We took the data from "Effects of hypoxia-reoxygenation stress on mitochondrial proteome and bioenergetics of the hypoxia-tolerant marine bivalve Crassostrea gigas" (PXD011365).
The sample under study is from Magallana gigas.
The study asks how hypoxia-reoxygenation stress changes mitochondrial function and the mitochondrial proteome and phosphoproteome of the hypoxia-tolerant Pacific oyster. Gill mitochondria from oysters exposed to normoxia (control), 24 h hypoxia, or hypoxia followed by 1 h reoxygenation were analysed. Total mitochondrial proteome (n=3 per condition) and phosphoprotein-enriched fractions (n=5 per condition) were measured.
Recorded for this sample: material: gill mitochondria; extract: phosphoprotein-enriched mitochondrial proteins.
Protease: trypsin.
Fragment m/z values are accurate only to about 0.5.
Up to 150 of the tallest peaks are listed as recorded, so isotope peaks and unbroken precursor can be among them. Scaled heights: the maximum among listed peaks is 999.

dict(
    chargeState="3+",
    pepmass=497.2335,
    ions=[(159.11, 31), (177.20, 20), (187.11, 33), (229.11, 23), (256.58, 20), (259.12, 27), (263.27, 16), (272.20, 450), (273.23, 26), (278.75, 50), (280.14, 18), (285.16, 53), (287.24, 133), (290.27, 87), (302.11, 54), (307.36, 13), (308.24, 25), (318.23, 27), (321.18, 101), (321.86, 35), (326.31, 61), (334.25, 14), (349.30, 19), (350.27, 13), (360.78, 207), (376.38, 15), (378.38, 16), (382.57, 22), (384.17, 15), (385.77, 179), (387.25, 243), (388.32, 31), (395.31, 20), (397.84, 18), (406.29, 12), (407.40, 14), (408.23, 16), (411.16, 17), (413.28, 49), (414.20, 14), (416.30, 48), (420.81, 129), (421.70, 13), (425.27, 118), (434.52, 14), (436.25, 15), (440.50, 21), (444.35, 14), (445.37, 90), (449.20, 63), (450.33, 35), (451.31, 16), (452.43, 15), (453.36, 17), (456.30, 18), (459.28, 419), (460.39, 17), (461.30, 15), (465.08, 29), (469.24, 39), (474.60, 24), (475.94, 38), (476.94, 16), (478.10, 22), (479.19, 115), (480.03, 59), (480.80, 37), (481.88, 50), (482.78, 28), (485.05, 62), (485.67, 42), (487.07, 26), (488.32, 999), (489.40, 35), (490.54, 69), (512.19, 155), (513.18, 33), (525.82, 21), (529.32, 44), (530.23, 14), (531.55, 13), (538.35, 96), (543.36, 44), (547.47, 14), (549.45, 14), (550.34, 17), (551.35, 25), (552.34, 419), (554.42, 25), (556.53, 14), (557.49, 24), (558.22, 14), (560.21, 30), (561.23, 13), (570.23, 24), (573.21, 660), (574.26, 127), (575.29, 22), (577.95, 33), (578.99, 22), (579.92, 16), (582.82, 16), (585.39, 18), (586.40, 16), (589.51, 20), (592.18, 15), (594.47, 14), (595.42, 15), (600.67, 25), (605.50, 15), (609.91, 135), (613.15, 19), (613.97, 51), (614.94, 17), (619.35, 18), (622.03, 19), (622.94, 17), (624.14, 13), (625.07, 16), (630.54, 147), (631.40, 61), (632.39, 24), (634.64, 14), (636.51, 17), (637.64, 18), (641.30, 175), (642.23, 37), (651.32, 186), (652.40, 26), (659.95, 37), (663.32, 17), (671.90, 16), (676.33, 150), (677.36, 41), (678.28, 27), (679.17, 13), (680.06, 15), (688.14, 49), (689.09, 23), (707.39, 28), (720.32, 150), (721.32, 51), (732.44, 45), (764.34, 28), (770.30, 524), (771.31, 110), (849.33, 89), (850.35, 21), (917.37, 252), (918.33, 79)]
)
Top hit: HFQVEEFWDPR (confidence 0.99)
Modifications: none | Formula: C70H92N18O19 | Monoisotopic mass: 1488.6786 Da | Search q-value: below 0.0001 | Neutral mass: 1488.679 Da
Matched peaks:
159.11	W immonium
272.20	y2+
285.16	b2+
287.24	y4++
321.18	b5++
360.78	y5++
385.77	b6++
387.25	y3+
388.32	y3+ isotope
425.27	y6++
459.28	b7++
512.19	b4+
513.18	b4+ isotope
552.34	b8++
573.21	y4+
574.26	y4+ isotope
609.91	b9++
641.30	b5+
642.23	b5+ isotope
720.32	y5+
721.32	y5+ isotope
770.30	b6+
771.31	b6+ isotope
849.33	y6+
850.35	y6+ isotope
917.37	b7+
918.33	b7+ isotope